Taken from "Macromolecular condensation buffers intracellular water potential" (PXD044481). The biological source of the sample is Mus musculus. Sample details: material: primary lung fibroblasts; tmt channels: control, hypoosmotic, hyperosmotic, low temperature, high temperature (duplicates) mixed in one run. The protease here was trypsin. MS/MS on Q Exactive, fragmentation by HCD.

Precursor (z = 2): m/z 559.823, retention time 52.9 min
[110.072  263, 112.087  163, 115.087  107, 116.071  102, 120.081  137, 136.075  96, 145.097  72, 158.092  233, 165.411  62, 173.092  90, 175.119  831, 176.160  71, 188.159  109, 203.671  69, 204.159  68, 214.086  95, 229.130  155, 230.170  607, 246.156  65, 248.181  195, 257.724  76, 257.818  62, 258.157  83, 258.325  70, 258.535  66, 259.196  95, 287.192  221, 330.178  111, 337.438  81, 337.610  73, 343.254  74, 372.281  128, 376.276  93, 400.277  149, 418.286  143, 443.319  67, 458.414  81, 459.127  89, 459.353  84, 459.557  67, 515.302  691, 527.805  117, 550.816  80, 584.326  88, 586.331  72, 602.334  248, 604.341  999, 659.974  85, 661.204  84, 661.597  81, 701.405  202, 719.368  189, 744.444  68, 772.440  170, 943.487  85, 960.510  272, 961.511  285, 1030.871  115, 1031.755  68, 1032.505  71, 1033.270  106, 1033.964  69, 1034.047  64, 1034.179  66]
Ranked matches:
1. (tmt)-GLN(deam)SVATAR 0.99
PTMs: a TMT 6/10/11-plex tag on the N-terminus and deamidation on N3
Explained intensity: 58%
Backbone bonds with an ion: 8 of 8
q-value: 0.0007
Protein's organism: Mus musculus
Labelled peaks: 175.119 = y1; 246.156 = y2; 604.341 = y6; 719.368 = y7; 287.192 = b1; 400.277 = b2; 515.302 = b3; 602.334 = b4; 701.405 = b5; 772.440 = b6; 158.092 = y1-NH3; 229.130 = y2-NH3; 330.178 = y3-NH3; 586.331 = y6-H2O; 584.326 = b4-H2O; 259.196 = a1; 372.281 = a2; 744.444 = a6; 550.816 = precursor-H2O++; 145.097 = internal AT-CO; 173.092 = internal AT; 112.087 = R-NH3 immonium; 230.170 = intact tag